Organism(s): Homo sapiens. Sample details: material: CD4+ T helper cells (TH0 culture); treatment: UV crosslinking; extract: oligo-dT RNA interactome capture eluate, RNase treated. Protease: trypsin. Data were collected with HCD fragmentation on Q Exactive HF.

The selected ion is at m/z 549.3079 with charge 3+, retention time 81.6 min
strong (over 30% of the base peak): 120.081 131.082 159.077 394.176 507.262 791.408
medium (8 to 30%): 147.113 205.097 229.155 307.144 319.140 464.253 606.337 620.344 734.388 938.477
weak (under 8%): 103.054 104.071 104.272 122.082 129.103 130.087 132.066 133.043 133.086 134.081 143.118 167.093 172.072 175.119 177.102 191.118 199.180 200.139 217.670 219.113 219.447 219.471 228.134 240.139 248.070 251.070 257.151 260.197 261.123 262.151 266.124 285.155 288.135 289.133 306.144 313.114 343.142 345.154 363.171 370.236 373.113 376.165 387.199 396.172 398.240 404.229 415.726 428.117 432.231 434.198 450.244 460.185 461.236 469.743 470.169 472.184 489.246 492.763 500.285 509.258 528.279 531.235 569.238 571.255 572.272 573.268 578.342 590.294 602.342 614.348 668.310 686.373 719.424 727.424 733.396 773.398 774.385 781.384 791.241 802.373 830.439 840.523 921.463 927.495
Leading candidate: (cam)-AHQLVLPPC(cam)DVVIK, 65% or AH(cam)QLVLPPC(cam)DVVIK, 10% or other, 25%
These differ only in where the modification sits.
Measured neutral mass: 1644.902 Da
Fragment assignments, assuming the first: 507.26 b4+, 464.25 y8++, 147.11 y1+, 606.34 b5+, 129.10 y1-H2O+, 130.09 y1-NH3+, 927.50 y8+, 830.44 y7+, 266.12 b2+, 668.31 int(PPC(cam)DVV), 719.42 b6+, 415.73 y7++, 569.24 int(PPC(cam)DV), 472.18 int(PC(cam)DV), 260.20 y2+, 528.28 b9-H2O++, 470.17 int(PPC(cam)D), 571.26 int(PC(cam)DVV), 133.04 imm C(cam), 578.34 a5+, 733.40 y6+